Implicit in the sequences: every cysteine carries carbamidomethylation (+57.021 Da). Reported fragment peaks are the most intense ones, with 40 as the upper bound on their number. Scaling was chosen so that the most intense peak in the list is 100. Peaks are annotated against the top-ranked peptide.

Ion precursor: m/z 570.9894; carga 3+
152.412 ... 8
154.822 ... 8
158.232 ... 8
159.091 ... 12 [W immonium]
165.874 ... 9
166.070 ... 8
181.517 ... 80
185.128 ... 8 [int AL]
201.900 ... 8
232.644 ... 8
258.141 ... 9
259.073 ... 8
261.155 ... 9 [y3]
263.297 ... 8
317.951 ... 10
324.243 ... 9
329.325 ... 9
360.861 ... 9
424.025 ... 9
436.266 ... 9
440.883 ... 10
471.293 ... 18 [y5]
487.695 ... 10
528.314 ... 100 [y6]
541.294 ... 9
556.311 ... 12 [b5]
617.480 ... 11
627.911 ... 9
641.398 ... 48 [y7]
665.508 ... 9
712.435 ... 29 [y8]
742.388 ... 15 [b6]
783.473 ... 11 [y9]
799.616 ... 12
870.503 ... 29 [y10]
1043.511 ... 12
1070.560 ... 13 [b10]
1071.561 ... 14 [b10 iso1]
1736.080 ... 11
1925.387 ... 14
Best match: LKANEWVSAALGPLGGK
Estimated confidence: firm, 99%
Calculated mass: 1709.9465 Da; Bonds covered: 9 of 16; Protein: Alanine--tRNA ligase (CHLRE_02g143200v5, A0A2K3E3Y9); Precursor neutral mass: 1709.946 Da

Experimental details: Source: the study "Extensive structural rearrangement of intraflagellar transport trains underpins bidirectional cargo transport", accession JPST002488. The analysed material came from Chlamydomonas reinhardtii. Conditions of this sample: strain: CC-4422 (dhc1b-3, mt+); genotype: dhc1b-3 temperature-sensitive dynein-2 heavy chain mutant; material: cilia; treatment: 34 °C for 10 hours, in situ DSSO cross-linking; medium: Tris-acetate-phosphate (TAP); extract: DSSO cross-linked peptides, size exclusion chromatography fraction; fraction: SEC C4. Digestion of the proteins employed trypsin. The instrument used was Orbitrap Eclipse.